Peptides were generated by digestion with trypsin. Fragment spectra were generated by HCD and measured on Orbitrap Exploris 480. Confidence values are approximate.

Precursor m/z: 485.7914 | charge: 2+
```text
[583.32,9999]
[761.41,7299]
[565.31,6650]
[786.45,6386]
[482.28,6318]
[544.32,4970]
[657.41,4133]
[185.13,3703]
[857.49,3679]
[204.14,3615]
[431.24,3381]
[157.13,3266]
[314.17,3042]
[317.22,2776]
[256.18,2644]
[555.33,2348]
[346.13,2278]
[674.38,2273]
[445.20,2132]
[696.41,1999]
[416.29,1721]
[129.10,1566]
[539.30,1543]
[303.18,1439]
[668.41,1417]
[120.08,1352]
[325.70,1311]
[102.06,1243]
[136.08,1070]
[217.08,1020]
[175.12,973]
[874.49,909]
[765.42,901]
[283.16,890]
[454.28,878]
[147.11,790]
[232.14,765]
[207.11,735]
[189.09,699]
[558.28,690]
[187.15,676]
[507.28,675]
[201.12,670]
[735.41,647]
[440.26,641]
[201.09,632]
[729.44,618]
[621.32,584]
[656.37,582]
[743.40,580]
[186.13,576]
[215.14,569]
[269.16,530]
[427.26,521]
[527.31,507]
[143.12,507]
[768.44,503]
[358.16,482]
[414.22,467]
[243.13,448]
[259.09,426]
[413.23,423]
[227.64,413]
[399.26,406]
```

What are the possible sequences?
LAELLQAGR
How sure: very high
Next best: none

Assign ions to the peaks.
[(786.45, "y7"), (544.32, "y5"), (657.41, "y6"), (185.13, "b2"), (857.49, "y8"), (431.24, "y4"), (157.13, "a2"), (314.17, "b3"), (303.18, "y3"), (102.06, "imm(E)"), (175.12, "y1"), (232.14, "y2"), (427.26, "b4"), (768.44, "y7-H2O"), (414.22, "y4-NH3"), (413.23, "y4-H2O"), (399.26, "a4")]
Probable second peptide in the scan: RVPETLSEEVIGK/3 at m/z 486.27, with y1 147.11, y2 204.14, b2 256.18, y3 317.22, y4 416.29, b4 482.28, b5 583.32, y6 674.38, b6 696.41, y7 761.41, y8 874.49